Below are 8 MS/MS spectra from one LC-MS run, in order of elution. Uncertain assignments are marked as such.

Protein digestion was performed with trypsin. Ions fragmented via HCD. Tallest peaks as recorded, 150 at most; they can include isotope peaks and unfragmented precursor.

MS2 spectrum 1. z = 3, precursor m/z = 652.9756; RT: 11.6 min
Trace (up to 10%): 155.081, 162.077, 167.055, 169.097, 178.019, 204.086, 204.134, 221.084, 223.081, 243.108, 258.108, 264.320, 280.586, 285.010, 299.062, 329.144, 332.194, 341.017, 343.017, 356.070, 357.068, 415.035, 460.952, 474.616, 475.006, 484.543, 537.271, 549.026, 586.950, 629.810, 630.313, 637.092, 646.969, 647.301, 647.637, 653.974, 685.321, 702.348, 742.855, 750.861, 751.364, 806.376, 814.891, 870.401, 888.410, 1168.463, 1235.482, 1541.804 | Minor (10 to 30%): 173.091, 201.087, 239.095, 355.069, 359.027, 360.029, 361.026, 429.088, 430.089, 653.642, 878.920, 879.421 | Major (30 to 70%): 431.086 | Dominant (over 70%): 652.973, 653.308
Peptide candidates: {"AEGAQNQGQK[Carbamidomethyl]GEGAQNQGK": 0.65, "AEGAQNQGQKGE[Carbamidomethyl]GAQNQGK": 0.10}
The doubt is over which residue is modified.
Assignments (first sequence): 173.09 a2, 201.09 b2, 204.13 y2, 258.11 b3, 329.14 b4, 332.19 y3, 537.27 y10^2, 629.81 y12^2, 630.31 y12^2 isotope, 646.97 precursor-H2O^3, 647.30 precursor-NH3^3, 647.64 precursor-NH3^3 isotope, 652.97 precursor^3, 653.31 precursor^3 isotope, 653.64 precursor^3 2nd isotope, 653.97 precursor^3 3rd isotope, 685.32 y7-NH3, 702.35 y7, 750.86 y14^2, 751.36 y14^2 isotope, 806.38 y15-NH3^2, 814.89 y15^2, 870.40 y9-H2O, 878.92 y17^2, 879.42 y17^2 isotope, 888.41 y9

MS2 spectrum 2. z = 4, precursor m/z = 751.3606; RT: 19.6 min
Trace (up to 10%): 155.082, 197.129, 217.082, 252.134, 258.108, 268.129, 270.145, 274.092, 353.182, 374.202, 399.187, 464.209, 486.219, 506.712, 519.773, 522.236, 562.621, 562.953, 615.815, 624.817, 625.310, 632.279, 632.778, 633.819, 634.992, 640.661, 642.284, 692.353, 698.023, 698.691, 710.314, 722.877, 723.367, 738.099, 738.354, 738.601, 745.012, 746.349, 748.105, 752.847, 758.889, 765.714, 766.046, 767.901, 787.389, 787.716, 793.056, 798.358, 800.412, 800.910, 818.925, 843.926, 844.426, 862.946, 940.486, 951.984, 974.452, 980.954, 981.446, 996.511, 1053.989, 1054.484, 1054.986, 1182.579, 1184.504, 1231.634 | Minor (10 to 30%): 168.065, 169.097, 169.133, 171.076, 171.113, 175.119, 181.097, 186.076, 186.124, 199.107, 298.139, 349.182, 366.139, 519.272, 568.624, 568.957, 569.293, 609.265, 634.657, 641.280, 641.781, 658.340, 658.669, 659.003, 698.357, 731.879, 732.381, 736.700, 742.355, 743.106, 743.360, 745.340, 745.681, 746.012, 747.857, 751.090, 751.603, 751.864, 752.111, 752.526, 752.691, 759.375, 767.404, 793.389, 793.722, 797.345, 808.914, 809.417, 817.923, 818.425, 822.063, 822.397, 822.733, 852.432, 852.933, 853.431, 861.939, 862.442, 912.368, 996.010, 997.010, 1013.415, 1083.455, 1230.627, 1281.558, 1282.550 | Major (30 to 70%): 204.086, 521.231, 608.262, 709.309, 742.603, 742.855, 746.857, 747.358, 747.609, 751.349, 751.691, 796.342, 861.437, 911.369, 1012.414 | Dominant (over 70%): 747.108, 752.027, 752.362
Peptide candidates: {"QEKPAEK[Carbamidomethyl]PAETPVATSPTATDSTSGDSSR": 0.25, "QEK[Carbamidomethyl]PAEKPAETPVATSPTATDSTSGDSSR": 0.20, "QEKPAEKPAE[Carbamidomethyl]TPVATSPTATDSTSGDSSR": 0.15, "QEKPAE[Carbamidomethyl]KPAETPVATSPTATDSTSGDSSR": 0.10}
The doubt is over which residue is modified.
Assignments (first sequence): 169.10 internal PA, 169.13 internal PV-CO, 171.11 internal VA, 175.12 y1, 181.10 internal TP-H2O, 197.13 internal PV, 199.11 internal TP, 217.08 internal TD, 252.13 internal PTA-H2O, 258.11 b2, 270.15 internal PTA, 298.14 internal PAE, 349.18 y3, 399.19 internal PAET, 464.21 y4, 486.22 internal PTATD, 506.71 y10^2, 521.23 y5, 522.24 y5 isotope, 608.26 y6, 609.27 y6 isotope, 624.82 b11-H2O^2, 625.31 b11-NH3^2, 632.28 y13-H2O^2, 632.78 y13-H2O^2 isotope, 633.82 b11^2, 640.66 b18^3, 641.28 y13^2, 641.78 y13^2 isotope, 642.28 y13^2 2nd isotope, 698.02 b20^3, 698.36 b20^3 isotope, 698.69 b20^3 2nd isotope, 709.31 y7, 710.31 y7 isotope, 722.88 b13-H2O^2, 723.37 b13-NH3^2, 731.88 b13^2, 732.38 b13^2 isotope, 746.86 precursor-H2O^4, 747.11 precursor-NH3^4, 747.36 precursor-NH3^4 isotope, 747.61 precursor-NH3^4 2nd isotope, 747.86 precursor-NH3^4 3rd isotope, 758.89 b14-NH3^2, 767.40 b14^2, 767.90 b14^2 isotope, 796.34 y8, 797.35 y8 isotope, 808.91 b15-H2O^2, 809.42 b15-H2O^2 isotope, 817.92 b15^2, 818.43 b15^2 isotope, 818.93 b15^2 2nd isotope, 852.43 b16-H2O^2, 852.93 b16-H2O^2 isotope, 853.43 b16-H2O^2 2nd isotope, 861.44 b16^2, 861.94 b16^2 isotope, 862.44 b16^2 2nd isotope, 862.95 b16^2 3rd isotope, 911.37 y9, 912.37 y9 isotope, 996.01 b19^2, 996.51 b19^2 isotope, 997.01 b19^2 2nd isotope, 1012.41 y10, 1013.42 y10 isotope, 1083.46 y11, 1184.50 y12, 1281.56 y13, 1282.55 y13 isotope

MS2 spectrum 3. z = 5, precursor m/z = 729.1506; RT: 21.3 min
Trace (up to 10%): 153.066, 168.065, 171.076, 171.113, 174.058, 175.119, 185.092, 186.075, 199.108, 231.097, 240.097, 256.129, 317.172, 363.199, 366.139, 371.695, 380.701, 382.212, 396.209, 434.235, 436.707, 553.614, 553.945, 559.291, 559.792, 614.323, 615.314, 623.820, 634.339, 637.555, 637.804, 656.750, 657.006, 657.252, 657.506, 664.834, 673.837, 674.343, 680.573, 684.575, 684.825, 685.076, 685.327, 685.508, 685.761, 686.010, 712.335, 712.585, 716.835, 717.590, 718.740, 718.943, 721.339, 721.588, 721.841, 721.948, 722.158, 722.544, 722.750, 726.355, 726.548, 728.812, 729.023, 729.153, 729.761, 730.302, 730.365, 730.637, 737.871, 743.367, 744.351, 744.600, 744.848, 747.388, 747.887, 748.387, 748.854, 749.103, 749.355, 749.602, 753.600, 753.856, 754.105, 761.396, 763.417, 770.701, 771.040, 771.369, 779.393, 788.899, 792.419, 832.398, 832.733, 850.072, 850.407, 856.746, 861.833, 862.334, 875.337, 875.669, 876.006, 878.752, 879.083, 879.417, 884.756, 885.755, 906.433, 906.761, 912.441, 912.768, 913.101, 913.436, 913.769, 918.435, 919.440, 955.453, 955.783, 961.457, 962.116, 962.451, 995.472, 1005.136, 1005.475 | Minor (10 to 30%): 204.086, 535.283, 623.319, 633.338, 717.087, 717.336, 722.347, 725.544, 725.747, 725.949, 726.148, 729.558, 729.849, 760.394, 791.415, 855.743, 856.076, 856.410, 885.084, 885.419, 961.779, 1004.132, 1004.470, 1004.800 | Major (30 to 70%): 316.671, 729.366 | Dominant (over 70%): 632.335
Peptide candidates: {"TTRPTPHPTGAQTQTTFTTHM[Oxidation]PSASTEQPTATSR": 0.70, "TTRPTPHPTGAQTQTTFTTHMP[Oxidation]SASTEQPTATSR": 0.20}
The doubt is over which residue is modified.
Assignments (first sequence): 171.11 internal PT-CO, 175.12 y1, 185.09 b2-H2O, 199.11 internal PT, 231.10 internal TE, 256.13 internal PTG, 316.67 y6^2, 317.17 y6^2 isotope, 363.20 y3, 371.70 y7-H2O^2, 380.70 y7^2, 396.21 b7^2, 434.24 y4, 436.71 y8-NH3^2, 535.28 y5, 559.29 b11^2, 559.79 b11^2 isotope, 614.32 y6-H2O, 615.31 y6-NH3, 623.32 b12^2, 623.82 b12^2 isotope, 632.34 y6, 633.34 y6 isotope, 634.34 y6 2nd isotope, 664.83 b13-H2O^2, 673.84 b13^2, 674.34 b13^2 isotope, 725.54 precursor-H2O^5, 725.75 precursor-NH3^5, 725.95 precursor-NH3^5 isotope, 726.15 precursor-NH3^5 2nd isotope, 726.36 precursor-NH3^5 3rd isotope, 729.15 precursor^5, 737.87 b14^2, 743.37 y7-NH3, 760.39 y7, 761.40 y7 isotope, 763.42 a7, 770.70 b21^3, 771.04 b21^3 isotope, 771.37 b21^3 2nd isotope, 779.39 b15-H2O^2, 791.42 b7, 792.42 b7 isotope, 855.74 b24^3, 856.08 b24^3 isotope, 856.41 b24^3 2nd isotope, 856.75 b24^3 3rd isotope, 884.76 b25^3, 885.08 y25^3, 885.42 y25^3 isotope, 885.76 y25^3 2nd isotope, 918.44 b26^3, 961.46 b27^3, 1004.13 b28^3, 1004.47 b28^3 isotope, 1004.80 b28^3 2nd isotope, 1005.14 b28^3 3rd isotope

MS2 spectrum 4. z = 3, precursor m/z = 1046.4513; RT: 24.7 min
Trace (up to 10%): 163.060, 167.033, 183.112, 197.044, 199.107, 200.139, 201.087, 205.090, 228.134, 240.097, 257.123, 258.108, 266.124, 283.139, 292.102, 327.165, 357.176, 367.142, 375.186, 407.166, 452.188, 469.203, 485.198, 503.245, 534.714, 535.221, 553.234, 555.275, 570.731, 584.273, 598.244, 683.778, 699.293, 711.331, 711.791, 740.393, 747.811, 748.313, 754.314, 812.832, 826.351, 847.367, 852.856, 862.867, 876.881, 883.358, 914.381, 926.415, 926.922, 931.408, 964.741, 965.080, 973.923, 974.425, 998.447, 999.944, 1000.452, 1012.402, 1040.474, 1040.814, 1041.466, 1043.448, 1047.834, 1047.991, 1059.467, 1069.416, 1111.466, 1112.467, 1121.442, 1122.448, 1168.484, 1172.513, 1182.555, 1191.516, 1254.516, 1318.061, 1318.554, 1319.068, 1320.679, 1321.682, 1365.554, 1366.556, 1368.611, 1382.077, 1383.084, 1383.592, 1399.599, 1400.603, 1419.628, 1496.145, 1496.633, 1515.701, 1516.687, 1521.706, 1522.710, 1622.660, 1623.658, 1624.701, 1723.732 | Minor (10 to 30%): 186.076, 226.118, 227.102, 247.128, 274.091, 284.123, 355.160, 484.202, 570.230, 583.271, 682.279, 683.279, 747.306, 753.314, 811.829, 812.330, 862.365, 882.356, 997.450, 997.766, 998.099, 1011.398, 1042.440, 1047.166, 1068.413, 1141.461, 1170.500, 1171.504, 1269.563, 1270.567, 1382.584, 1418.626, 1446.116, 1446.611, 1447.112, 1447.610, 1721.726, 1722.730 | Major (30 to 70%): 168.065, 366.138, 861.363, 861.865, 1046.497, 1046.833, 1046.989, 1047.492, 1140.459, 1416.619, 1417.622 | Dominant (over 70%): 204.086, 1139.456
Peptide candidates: {"GAHGETEAEEGAPEGAEVPQGGEETSGAQQVE": 0.99}
Assignments: 226.12 internal GAP, 240.10 internal EGA-H2O, 247.13 y2, 257.12 internal GAQ, 258.11 internal EGA, 266.12 b3, 283.14 internal PQG, 284.12 internal PEG, 355.16 internal EGAP, 357.18 y3-H2O, 375.19 y3, 452.19 b5, 469.20 internal PQGGE, 484.20 internal PEGAE, 503.25 y4, 534.71 b11^2, 553.23 b6, 570.23 b12^2, 570.73 b12^2 isotope, 583.27 internal PEGAEV, 584.27 internal PEGAEV isotope, 598.24 internal PQGGEE, 682.28 b7, 683.28 b14^2, 683.78 b14^2 isotope, 711.79 b15^2, 747.31 b16^2, 747.81 b16^2 isotope, 748.31 b16^2 2nd isotope, 753.31 b8, 754.31 b8 isotope, 811.83 b17^2, 812.33 b17^2 isotope, 812.83 b17^2 2nd isotope, 861.36 b18^2, 861.87 b18^2 isotope, 862.37 b18^2 2nd isotope, 862.87 b18^2 3rd isotope, 882.36 b9, 883.36 b9 isotope, 931.41 y9-NH3, 973.92 b20^2, 974.43 b20^2 isotope, 1011.40 b10, 1012.40 b10 isotope, 1059.47 y10-H2O, 1068.41 b11, 1069.42 b11 isotope, 1111.47 a12, 1112.47 a12 isotope, 1121.44 b12-H2O, 1122.45 b12-H2O isotope, 1139.46 b12, 1140.46 b12 isotope, 1141.46 b12 2nd isotope, 1191.52 y12, 1318.06 b28^2, 1318.55 b28^2 isotope, 1365.55 b14, 1366.56 b14 isotope, 1382.08 b29^2, 1382.58 b29^2 isotope, 1383.08 b29^2 2nd isotope, 1383.59 b29^2 3rd isotope, 1399.60 y14-NH3, 1400.60 y14-NH3 isotope, 1416.62 y14, 1417.62 y14 isotope, 1418.63 y14 2nd isotope, 1419.63 y14 3rd isotope, 1446.12 b30^2, 1446.61 b30^2 isotope, 1447.11 b30^2 2nd isotope, 1447.61 b30^2 3rd isotope, 1515.70 y15, 1622.66 b17, 1623.66 b17 isotope, 1721.73 b18, 1722.73 b18 isotope, 1723.73 b18 2nd isotope

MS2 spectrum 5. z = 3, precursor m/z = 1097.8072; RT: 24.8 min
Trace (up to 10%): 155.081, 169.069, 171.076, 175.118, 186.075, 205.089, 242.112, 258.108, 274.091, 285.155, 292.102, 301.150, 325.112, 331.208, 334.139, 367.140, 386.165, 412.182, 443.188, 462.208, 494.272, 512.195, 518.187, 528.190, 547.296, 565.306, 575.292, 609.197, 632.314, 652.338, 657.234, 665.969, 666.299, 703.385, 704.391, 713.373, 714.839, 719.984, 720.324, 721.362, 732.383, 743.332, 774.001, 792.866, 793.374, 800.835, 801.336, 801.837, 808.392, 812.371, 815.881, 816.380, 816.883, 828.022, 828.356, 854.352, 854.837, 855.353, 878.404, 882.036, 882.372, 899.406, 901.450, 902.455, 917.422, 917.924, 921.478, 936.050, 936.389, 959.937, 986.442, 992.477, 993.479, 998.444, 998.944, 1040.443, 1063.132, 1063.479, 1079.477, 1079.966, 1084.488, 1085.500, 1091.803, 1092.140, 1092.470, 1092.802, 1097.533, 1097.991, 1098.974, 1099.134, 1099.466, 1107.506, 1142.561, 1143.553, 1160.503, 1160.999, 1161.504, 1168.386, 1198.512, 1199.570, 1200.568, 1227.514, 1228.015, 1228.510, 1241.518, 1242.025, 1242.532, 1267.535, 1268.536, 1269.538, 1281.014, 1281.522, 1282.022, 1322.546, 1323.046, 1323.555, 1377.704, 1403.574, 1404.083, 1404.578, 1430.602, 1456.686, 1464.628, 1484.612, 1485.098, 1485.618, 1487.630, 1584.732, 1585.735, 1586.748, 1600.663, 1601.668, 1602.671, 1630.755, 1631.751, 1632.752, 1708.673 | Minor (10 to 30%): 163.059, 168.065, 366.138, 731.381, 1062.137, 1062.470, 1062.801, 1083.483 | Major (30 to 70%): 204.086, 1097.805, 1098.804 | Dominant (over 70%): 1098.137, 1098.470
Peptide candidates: none found

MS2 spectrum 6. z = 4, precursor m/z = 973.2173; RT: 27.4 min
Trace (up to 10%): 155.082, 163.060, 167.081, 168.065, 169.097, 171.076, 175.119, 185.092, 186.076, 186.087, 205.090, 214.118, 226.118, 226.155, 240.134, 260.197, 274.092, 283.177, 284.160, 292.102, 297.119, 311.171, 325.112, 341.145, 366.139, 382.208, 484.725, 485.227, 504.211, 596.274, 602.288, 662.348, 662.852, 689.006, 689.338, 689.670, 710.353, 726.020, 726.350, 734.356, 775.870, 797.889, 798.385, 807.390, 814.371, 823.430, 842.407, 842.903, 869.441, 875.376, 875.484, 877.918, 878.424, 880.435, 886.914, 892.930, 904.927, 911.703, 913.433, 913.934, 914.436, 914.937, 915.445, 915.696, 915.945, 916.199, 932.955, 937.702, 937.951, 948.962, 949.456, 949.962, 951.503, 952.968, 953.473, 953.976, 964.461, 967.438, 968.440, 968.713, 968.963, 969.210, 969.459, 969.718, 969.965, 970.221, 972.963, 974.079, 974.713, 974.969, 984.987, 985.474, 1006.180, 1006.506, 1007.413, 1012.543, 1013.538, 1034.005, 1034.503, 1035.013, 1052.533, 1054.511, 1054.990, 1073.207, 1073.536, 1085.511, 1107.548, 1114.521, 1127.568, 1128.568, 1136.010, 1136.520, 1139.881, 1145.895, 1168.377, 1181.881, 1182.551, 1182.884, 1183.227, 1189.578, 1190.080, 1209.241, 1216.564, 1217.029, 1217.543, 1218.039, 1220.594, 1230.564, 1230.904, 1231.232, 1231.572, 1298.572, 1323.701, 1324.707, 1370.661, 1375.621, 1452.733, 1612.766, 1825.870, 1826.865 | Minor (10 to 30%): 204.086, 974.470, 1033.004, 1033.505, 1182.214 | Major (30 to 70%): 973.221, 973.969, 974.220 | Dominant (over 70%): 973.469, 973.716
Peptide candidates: {"GSSPQN[Deamidated]TTTPKPSVEGQQPAAAAAC[Carbamidomethyl]EPVDHAQSESILK": 0.80, "GSSPQ[Deamidated]NTTTPKPSVEGQQPAAAAAC[Carbamidomethyl]EPVDHAQSESILK": 0.10}
The doubt is over which residue is modified.
Assignments (first sequence): 214.12 internal AAA, 240.13 internal PAA, 260.20 y2, 284.16 internal PSV, 311.17 internal PAAA, 341.15 internal PQN[Deamidated], 382.21 internal PAAAA, 662.35 y12^2, 662.85 y12^2 isotope, 689.01 y20^3, 689.34 y20^3 isotope, 689.67 y20^3 2nd isotope, 797.89 y14-H2O^2, 798.39 y14-H2O^2 isotope, 842.41 y15^2, 842.90 y15^2 isotope, 875.38 b9, 875.48 y8, 877.92 y16^2, 878.42 y16^2 isotope, 904.93 b18-NH3^2, 913.43 b18^2, 913.93 b18^2 isotope, 914.44 b18^2 2nd isotope, 914.94 b18^2 3rd isotope, 915.45 y35^4, 915.70 y35^4 isotope, 915.95 y35^4 2nd isotope, 916.20 y35^4 3rd isotope, 948.96 y18^2, 949.46 y18^2 isotope, 949.96 y18^2 2nd isotope, 968.71 precursor-H2O^4, 968.96 precursor-NH3^4, 969.21 precursor-NH3^4 isotope, 969.46 precursor-NH3^4 2nd isotope, 969.72 precursor-NH3^4 3rd isotope, 973.22 precursor^4, 973.47 precursor^4 isotope, 973.72 precursor^4 2nd isotope, 973.97 precursor^4 3rd isotope, 1012.54 y9, 1013.54 y9 isotope, 1033.00 b21^2, 1033.51 b21^2 isotope, 1034.01 b21^2 2nd isotope, 1034.50 b21^2 3rd isotope, 1073.21 y31^3, 1073.54 y31^3 isotope, 1127.57 y10, 1128.57 y10 isotope, 1189.58 y23^2, 1190.08 y23^2 isotope, 1323.70 y12, 1324.71 y12 isotope, 1452.73 y13, 1612.77 y14, 1825.87 b18, 1826.87 b18 isotope

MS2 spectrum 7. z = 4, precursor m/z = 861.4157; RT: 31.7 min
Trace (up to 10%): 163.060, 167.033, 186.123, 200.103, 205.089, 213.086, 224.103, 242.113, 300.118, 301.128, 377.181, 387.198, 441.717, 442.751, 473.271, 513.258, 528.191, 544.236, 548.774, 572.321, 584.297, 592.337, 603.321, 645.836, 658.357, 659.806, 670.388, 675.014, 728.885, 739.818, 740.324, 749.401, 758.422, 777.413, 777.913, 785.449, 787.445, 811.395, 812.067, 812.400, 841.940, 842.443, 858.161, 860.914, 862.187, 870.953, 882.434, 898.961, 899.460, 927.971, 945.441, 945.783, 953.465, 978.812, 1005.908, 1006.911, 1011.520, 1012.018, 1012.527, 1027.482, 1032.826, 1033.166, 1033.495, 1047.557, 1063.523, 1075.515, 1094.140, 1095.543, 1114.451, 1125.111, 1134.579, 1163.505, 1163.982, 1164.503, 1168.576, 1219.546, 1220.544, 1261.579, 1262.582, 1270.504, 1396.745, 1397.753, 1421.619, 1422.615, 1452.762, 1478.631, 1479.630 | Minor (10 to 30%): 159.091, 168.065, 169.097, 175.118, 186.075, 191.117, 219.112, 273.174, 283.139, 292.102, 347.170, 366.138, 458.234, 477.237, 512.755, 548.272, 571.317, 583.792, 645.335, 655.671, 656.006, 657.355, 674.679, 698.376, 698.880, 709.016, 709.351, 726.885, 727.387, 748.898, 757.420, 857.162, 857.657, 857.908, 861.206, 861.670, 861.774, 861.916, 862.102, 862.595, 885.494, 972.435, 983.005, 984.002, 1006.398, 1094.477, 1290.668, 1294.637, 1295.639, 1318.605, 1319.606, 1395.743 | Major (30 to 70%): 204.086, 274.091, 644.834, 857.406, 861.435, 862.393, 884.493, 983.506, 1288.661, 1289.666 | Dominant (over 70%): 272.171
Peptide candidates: {"AFQYVETH[Carbamidomethyl]GEVC[Carbamidomethyl]PANWTPDSPTIKPSPAASK": 0.20, "AFQYVE[Carbamidomethyl]THGEVC[Carbamidomethyl]PANWTPDSPTIKPSPAASK": 0.10, "AFQYVETHGE[Carbamidomethyl]VC[Carbamidomethyl]PANWTPDSPTIKPSPAASK": 0.10}
The doubt is over which residue is modified.
Assignments (first sequence): 159.09 imm. W, 191.12 a2, 219.11 b2, 283.14 internal PAN, 300.12 internal PDS, 347.17 b3, 473.27 y5, 592.34 y12^2, 655.67 y19^3, 656.01 y19^3 isotope, 657.36 y7, 658.36 y7 isotope, 659.81 b11^2, 698.38 y14^2, 698.88 y14^2 isotope, 709.02 y20^3, 709.35 y20^3 isotope, 739.82 b12^2, 740.32 b12^2 isotope, 748.90 y15^2, 749.40 y15^2 isotope, 785.45 y8, 841.94 y16^2, 842.44 y16^2 isotope, 857.16 precursor-NH3^4, 857.41 precursor-NH3^4 isotope, 857.66 precursor-NH3^4 2nd isotope, 857.91 precursor-NH3^4 3rd isotope, 898.96 y17^2, 899.46 y17^2 isotope, 945.44 y26^3, 945.78 y26^3 isotope, 983.01 y19^2, 983.51 y19^2 isotope, 984.00 y19^2 2nd isotope, 1032.83 y28^3, 1033.17 y28^3 isotope, 1033.50 y28^3 2nd isotope, 1075.52 y29^3, 1219.55 b10, 1220.54 b10 isotope, 1318.61 b11, 1319.61 b11 isotope, 1395.74 y14, 1396.75 y14 isotope, 1397.75 y14 2nd isotope, 1478.63 b12, 1479.63 b12 isotope

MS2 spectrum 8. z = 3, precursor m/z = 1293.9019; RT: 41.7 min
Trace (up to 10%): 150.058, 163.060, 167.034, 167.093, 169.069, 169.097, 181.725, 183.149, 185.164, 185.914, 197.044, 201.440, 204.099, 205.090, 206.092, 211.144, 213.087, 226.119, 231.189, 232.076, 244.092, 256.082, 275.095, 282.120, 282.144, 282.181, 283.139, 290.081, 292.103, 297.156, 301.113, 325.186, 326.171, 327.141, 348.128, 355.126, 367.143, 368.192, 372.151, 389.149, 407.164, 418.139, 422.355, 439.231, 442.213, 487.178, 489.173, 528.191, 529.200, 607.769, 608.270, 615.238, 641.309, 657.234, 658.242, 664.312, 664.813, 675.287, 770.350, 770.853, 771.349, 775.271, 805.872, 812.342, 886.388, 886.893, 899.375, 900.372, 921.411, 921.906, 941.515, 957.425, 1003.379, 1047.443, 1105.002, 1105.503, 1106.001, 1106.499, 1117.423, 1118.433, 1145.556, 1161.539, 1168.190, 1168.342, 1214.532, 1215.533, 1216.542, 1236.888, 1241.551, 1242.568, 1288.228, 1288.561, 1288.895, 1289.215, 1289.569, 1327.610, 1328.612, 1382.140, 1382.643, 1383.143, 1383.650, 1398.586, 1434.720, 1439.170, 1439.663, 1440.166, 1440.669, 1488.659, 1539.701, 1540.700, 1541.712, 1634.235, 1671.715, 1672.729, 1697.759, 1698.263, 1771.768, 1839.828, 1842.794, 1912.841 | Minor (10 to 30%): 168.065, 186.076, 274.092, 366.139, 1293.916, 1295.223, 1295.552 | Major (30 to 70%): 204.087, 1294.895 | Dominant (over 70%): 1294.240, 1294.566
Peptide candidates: {"GDQDAGAC[Carbamidomethyl]EVNPLAC[Carbamidomethyl]LPQAAAC[Carbamidomethyl]APDLPAFSHGGFSH[Carbamidomethyl]N": 0.70}
Assignments: 301.11 b3, 327.14 y2, 487.18 b5, 607.77 y11^2, 608.27 y11^2 isotope, 615.24 b7, 664.31 y12^2, 664.81 y12^2 isotope, 675.29 y6, 770.35 y14^2, 770.85 y14^2 isotope, 771.35 y14^2 2nd isotope, 775.27 b8, 805.87 y15^2, 812.34 y7, 899.38 y8, 900.37 y8 isotope, 921.41 y17^2, 921.91 y17^2 isotope, 1003.38 b10, 1105.00 y21^2, 1105.50 y21^2 isotope, 1106.00 y21^2 2nd isotope, 1106.50 y21^2 3rd isotope, 1117.42 b11, 1118.43 b11 isotope, 1161.54 y22^2, 1214.53 y11, 1215.53 y11 isotope, 1216.54 y11 2nd isotope, 1241.55 y23^2, 1288.23 precursor-NH3^3, 1327.61 y12, 1328.61 y12 isotope, 1382.14 y26^2, 1398.59 b14, 1439.17 y27^2, 1439.66 y27^2 isotope, 1440.17 y27^2 2nd isotope, 1440.67 y27^2 3rd isotope, 1539.70 y14, 1540.70 y14 isotope, 1541.71 y14 2nd isotope, 1671.72 b16, 1672.73 b16 isotope, 1912.84 y18